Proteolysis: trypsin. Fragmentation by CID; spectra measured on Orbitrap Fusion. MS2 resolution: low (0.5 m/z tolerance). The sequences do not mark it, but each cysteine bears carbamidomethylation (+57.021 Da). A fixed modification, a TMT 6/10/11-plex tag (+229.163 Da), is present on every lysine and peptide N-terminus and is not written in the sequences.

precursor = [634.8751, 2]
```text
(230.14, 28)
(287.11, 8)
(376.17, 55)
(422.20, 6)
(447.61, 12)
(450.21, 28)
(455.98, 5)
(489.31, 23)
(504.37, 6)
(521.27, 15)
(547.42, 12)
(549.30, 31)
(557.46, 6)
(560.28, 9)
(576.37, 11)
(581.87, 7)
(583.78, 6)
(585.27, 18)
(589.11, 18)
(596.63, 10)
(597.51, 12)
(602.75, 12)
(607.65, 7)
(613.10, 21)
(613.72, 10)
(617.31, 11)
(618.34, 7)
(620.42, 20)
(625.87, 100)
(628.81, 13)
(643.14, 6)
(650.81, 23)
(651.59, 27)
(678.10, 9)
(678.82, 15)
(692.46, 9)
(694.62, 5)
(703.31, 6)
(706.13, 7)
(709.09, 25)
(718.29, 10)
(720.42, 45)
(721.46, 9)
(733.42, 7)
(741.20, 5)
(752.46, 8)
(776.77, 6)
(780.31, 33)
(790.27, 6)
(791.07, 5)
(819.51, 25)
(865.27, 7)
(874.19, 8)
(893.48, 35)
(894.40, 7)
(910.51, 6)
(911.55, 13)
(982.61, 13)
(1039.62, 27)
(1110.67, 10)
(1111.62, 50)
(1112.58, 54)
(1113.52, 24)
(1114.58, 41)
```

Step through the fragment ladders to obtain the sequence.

The precursor sits at m/z 634.8751 with charge 2+, so the neutral mass is 1267.736 Da.

y ladder as read from the C-terminus, with water plus a proton (19.018) as the base:
y1 376.17: +357.15 = K(+229.16)
y2 489.31: +113.14 = L/I
y3 560.28: +70.97 = A
y4 720.42: +160.14 = C(+57.02)
y5 819.51: +99.09 = V
y6 982.61: +163.10 = Y
Mass difference, last y ion to MH+: 286.13 = G with the terminal +229.16

b ions: N-terminus first, starting mass one proton (1.007):
b1 287.11: +286.10 = G with the terminal +229.16
b2 450.21: +163.10 = Y
b3 549.30: +99.09 = V
b5 780.31: +231.01 = a gap that could be A + C(+57.02)
b6 893.48: +113.17 = L/I
End of the b ladder to MH+ - H2O: 357.25 = K(+229.16)

Calculated mass 1267.736 Da; matched peptide GYVCAIK. The ladders do not distinguish L from I.

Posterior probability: 99%
Ions assigned:
b1	287.11
y1	376.17
a2	422.20
b2	450.21
y2	489.31
a3	521.27
b3	549.30
y3	560.28
precursor-H2O 2+	625.87
y4-NH3	703.31
y4	720.42
y4 isotope	721.46
b5	780.31
y5	819.51
b6	893.48
b6 isotope	894.40
y6	982.61